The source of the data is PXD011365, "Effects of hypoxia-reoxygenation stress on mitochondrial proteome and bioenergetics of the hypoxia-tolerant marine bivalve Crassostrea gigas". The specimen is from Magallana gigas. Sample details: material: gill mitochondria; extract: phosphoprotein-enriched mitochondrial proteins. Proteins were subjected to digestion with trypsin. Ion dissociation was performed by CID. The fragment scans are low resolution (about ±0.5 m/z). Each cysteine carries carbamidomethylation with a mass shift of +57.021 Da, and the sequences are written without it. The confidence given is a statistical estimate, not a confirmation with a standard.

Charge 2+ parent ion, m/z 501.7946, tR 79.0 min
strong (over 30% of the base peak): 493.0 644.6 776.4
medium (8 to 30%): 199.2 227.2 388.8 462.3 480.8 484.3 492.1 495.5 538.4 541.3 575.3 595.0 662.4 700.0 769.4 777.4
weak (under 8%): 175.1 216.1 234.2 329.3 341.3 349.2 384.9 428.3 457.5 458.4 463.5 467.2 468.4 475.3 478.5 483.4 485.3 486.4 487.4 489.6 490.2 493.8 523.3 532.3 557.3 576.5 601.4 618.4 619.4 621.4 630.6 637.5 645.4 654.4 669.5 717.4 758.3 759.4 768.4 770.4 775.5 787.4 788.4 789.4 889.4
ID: LLNSLLDSK, probability 99%
PTMs: none; Formula: C44H79N11O15; Theoretical neutral mass: 1001.5757 Da; Mass error: -1.1 ppm; Matched intensity: 56%; Cleavages seen: 7 of 8
What each peak is:
199.2: a2+
216.1: y2-H2O+
227.2: b2+
234.2: y2+
341.3: b3+
349.2: y3+
388.8: y7++
428.3: b4+
462.3: y4+
463.5: y4+ isotope
493.0: prec-H2O++
523.3: b5-H2O+
541.3: b5+
557.3: y5-H2O+
575.3: y5+
637.5: b6-NH3+
654.4: b6+
662.4: y6+
758.3: y7-H2O+
769.4: b7+
770.4: b7+ isotope
776.4: y7+
777.4: y7+ isotope
889.4: y8+